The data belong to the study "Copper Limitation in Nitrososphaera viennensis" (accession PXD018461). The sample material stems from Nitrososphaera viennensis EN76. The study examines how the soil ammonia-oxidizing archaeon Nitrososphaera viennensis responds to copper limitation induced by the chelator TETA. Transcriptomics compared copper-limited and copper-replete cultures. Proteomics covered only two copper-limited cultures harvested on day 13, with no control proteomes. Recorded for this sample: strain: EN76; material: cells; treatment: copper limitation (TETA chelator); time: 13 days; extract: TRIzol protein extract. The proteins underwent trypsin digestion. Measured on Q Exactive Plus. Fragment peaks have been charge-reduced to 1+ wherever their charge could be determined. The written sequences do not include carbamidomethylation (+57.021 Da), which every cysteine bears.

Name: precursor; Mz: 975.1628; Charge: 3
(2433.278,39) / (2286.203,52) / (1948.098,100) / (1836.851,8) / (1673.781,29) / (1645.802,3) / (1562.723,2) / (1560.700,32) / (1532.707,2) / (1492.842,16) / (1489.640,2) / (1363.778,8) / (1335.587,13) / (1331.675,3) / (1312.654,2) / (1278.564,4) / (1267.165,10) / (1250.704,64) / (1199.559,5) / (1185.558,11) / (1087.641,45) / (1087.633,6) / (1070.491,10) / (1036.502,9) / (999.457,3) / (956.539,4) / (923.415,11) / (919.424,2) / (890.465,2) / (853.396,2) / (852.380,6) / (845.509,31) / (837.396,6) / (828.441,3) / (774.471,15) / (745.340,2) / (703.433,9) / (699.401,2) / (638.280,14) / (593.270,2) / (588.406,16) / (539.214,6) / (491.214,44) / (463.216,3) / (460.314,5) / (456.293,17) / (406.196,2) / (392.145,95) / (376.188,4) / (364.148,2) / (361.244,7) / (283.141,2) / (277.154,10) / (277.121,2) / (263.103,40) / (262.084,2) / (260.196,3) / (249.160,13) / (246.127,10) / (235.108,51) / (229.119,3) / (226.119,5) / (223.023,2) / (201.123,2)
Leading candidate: DFEVFPEREEGPGAIYIEAADKVTLK - 99%
PTMs: none
Elemental formula: C133H203N31O43
Theoretical neutral mass: 2922.4651 Da
Precursor error: +0.5 ppm
Protein: Uncharacterized protein (NVIE_0772, A0A060HI59)
Identified fragments: internal VT 201.123, internal PGA 226.119, internal EV 229.119, a2 235.108, internal IY-CO 249.160, y2 260.196, b2 263.103, internal IY 277.154, internal GPGA 283.141, y3 361.244, a3 364.148, internal FEV 376.188, b3 392.145, internal YIE 406.196, y4 460.314, a4 463.216, b4 491.214, y5 588.406, b5 638.280, y6 703.433, b13++ 745.340, y7 774.471, b15++ 837.396, y8 845.509, y9-H2O 956.539, y10 1087.633, y11 1250.704, b10 1278.564, b11 1335.587, y12 1363.778, b13 1489.640, a14 1532.707, b14 1560.700, b15 1673.781, b16 1836.851, y21 2286.203, y22 2433.278